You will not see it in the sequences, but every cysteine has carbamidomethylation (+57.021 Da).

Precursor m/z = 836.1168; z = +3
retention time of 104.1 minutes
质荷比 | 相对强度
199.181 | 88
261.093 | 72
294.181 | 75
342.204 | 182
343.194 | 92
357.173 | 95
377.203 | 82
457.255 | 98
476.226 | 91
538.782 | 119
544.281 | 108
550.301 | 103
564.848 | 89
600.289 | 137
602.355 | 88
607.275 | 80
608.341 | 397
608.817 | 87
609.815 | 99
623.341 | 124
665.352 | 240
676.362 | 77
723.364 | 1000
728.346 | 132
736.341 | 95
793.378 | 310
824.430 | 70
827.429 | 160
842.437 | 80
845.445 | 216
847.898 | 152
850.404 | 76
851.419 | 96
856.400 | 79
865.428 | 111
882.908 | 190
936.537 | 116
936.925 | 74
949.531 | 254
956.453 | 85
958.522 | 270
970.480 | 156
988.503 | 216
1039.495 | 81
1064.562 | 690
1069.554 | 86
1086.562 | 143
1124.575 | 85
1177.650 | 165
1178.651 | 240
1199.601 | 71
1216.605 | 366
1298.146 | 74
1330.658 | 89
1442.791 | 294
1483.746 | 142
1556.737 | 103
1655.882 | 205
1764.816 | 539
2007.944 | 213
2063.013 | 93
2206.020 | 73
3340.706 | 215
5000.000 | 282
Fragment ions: y_2 at 294.181, b_3 at 342.204, b_5 at 602.355, y_5 at 608.341, y_6 at 723.364, b_7-18 at 827.429, b_7 at 845.445, y_8 at 949.531, b_8 at 958.522, y_9 at 1064.562, b_9-18 at 1069.554, y_10 at 1177.650, y_10 isotope at 1178.651, b_10-17 at 1199.601, b_10 at 1216.605, b_12 at 1442.791
Likeliest peptide: EVLFLNELEEILDIIDSQVFK (prob. 99%)
Modified residues: none
Monoisotopic mass: 2505.3254 Da
Precursor mass error: +1.3 ppm
Intensity explained: 42%
Bonds covered: 11 of 20
Neutral mass: 2505.329 Da

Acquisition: The sample comes from Adineta vaga. Sample details: material: whole animal soluble protein extract. The digest was prepared with trypsin. Acquisition instrument: timsTOF Pro.